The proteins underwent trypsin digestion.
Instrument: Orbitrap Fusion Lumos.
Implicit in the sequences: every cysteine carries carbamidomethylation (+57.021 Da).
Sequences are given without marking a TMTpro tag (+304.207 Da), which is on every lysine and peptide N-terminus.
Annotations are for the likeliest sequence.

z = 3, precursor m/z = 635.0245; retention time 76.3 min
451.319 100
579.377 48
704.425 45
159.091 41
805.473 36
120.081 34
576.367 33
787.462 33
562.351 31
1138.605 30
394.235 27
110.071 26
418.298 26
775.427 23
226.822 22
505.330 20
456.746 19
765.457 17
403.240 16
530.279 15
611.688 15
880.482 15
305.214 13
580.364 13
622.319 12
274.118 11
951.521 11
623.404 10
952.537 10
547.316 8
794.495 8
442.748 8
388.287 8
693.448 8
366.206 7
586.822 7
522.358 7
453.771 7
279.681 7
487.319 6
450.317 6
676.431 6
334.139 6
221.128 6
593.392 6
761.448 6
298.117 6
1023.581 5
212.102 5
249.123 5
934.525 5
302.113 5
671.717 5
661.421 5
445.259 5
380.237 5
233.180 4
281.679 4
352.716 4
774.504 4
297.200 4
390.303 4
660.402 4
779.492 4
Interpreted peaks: 451.319 is y1 +K | 579.377 is y2 +Q | 765.457 is y3 +W | 880.482 is y4 +D | 951.521 is y5 +A | 418.298 is b1 +I | 505.330 is b2 +S | 576.367 is b3 +A | 704.425 is b4 +Q | 805.473 is b5 +T | 952.537 is b6 +F | 1023.581 is b7 +A | 1138.605 is b8 +D | 562.351 is y2-17 | 281.679 is y2-17(2+) | 487.319 is b2-18 | 787.462 is b5-18 | 934.525 is b6-18 | 390.303 is a1 | 676.431 is a4 | 221.128 is internal-TF-28 | 249.123 is internal-TF | 274.118 is internal-DW-28 | 302.113 is internal-DW | 334.139 is internal-FAD | 120.081 is Imm-F | 159.091 is Imm-W | 305.214 is tag ion
Assignment: ISAQTFADWQK, 0.99
Chemical formula: C75[13C]14H137N17[15N]4O24 | Precursor mass error: +1.1 ppm | Explained intensity: 63% | Bonds covered: 10 of 10 | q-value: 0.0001 | Measured neutral mass: 1902.052 Da